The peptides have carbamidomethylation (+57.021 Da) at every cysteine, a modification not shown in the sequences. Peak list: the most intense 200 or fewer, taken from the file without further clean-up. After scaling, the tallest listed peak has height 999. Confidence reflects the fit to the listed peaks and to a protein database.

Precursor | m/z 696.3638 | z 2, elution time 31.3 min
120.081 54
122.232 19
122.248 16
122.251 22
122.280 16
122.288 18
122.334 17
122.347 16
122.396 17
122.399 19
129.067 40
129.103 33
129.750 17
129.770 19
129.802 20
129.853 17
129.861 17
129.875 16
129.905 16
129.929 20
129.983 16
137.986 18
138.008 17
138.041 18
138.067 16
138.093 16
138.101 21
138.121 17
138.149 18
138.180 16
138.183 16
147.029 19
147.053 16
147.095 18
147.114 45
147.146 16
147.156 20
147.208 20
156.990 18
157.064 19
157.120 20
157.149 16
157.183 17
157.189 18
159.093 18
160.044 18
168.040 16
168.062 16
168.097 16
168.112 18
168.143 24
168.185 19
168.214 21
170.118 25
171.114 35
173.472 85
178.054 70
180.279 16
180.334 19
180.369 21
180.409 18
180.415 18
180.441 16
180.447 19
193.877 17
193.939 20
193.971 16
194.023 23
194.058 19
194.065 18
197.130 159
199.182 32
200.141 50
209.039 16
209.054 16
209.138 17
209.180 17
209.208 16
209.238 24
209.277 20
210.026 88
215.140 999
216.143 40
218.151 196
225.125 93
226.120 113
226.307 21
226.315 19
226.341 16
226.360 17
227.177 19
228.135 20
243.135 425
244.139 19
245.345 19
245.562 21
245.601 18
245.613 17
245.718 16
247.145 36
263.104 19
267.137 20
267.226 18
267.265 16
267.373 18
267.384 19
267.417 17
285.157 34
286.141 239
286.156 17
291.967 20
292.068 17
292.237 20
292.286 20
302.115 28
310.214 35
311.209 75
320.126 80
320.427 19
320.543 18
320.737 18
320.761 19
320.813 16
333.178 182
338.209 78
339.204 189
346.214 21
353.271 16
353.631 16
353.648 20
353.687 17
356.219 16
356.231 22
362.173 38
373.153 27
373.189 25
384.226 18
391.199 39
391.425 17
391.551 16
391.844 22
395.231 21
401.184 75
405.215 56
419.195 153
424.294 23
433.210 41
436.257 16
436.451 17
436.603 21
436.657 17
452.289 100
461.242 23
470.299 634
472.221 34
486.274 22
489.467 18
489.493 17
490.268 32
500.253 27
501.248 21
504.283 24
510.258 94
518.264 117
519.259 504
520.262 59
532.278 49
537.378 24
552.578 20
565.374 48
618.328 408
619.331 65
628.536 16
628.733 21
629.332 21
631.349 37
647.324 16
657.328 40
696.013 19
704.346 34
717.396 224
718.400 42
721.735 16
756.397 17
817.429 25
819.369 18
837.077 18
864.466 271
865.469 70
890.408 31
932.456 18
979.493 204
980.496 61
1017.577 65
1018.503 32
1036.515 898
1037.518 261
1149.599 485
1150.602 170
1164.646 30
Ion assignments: {"120.081": "Imm-F", "129.103": "y1-H2O", "147.114": "y1", "159.093": "Imm-W", "171.114": "internal IG", "199.182": "internal II-CO", "200.141": "y2-H2O", "215.140": "a2", "216.143": "a2 13C", "218.151": "y2", "225.125": "b2-H2O", "227.177": "internal II", "243.135": "b2", "244.139": "b2 13C", "247.145": "internal FV", "263.104": "internal DF", "286.141": "internal IGD", "286.156": "internal VW", "302.115": "internal WD", "320.126": "internal GDF", "333.178": "y3", "338.209": "b3-H2O", "346.214": "internal FVV", "356.219": "b3", "362.173": "internal DFV", "373.153": "internal WDA", "395.231": "b4-H2O", "401.184": "internal VWD", "419.195": "internal GDFV", "433.210": "internal IGDF", "461.242": "internal DFVV", "472.221": "internal VWDA", "500.253": "internal VVWD", "501.248": "y4-H2O", "510.258": "b5-H2O", "519.259": "y4", "520.262": "y4 13C", "618.328": "y5", "619.331": "y5 13C", "657.328": "b6-H2O", "717.396": "y6", "718.400": "y6 13C", "756.397": "b7-H2O", "864.466": "y7", "865.469": "y7 13C", "979.493": "y8", "980.496": "y8 13C", "1018.503": "y9-H2O", "1036.515": "y9", "1037.518": "y9 13C", "1149.599": "y10", "1150.602": "y10 13C"}
Plausible peptides:
  EIIGDFVVWDAK (99%)
Molecular formula: C66H98N14O19
Calculated monoisotopic mass: 1390.7133 Da
Precursor error: -0.2 ppm
Matched intensity: 62%
Bond coverage: 10 of 11
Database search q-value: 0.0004
Protein match: Nitrite oxidoreductase subunit A (narG, Q1PZD8)
Observed mass: 1390.713 Da
Residues the ladder does not order: E1-I2

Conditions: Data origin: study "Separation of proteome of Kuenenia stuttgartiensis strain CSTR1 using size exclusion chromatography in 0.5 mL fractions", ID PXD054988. Source organism: Candidatus Kuenenia stuttgartensis. Recorded for this sample: run type: fraction series; strain: CSTR1; material: cell extract; extract: size exclusion fraction F4 (0.5 mL); fraction: F4. The protease used was trypsin. How were the spectra acquired? On Orbitrap Fusion, using HCD.